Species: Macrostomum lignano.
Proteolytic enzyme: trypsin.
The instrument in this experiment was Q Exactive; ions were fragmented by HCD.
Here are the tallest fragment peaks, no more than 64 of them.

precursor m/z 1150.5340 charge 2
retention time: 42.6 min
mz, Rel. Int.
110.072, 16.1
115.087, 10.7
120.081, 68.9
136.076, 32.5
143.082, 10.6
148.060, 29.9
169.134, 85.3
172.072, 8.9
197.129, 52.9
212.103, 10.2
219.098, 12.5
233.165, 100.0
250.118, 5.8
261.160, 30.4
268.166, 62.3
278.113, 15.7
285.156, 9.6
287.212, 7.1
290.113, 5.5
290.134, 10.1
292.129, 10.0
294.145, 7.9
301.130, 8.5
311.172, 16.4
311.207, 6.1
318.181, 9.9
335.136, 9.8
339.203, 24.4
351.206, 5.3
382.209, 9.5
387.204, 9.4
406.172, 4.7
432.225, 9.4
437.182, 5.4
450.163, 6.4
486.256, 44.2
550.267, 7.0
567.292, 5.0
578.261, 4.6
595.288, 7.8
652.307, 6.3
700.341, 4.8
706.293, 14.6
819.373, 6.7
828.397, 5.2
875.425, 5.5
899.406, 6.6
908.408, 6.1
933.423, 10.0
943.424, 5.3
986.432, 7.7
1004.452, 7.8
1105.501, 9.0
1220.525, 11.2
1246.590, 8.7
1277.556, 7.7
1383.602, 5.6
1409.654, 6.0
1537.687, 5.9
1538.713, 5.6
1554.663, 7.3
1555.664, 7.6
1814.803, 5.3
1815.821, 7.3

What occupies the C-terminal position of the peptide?
Glutamate, symbol E.

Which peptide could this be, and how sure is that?
* FIGNYDTANLHYQYNPVAAE (0.99)

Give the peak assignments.
imm. H	110.072
int AA-CO	115.087
imm. F	120.081
imm. Y	136.076
int AA	143.082
y1	148.060
int PV-CO	169.134
int GN	172.072
int PV	197.129
int NP	212.103
y2	219.098
a2	233.165
int NY-CO	250.118
b2	261.160
int PVA	268.166
int NY	278.113
int IGN	285.156
y3	290.134
int YQ	292.129
int HY	301.130
int NPV	311.172
b3	318.181
int GNY	335.136
int PVAA	339.203
int NPVA	382.209
int QYN	406.172
b4	432.225
int GNYD	450.163
y5	486.256
a5	567.292
b5-NH3	578.261
b5	595.288
b15-NH3++	899.406
b11	1246.590
b12	1409.654
b15	1814.803
b15 M+1	1815.821

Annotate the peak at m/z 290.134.
The peak at m/z 290.134 is y3: the last 3 residues (AAE), charge 1+.

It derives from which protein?
proteasome endopeptidase complex (BOX15_Mlig028649g3, A0A267DC85), residues 248 to 267; it is shared, with other genes numbering 5.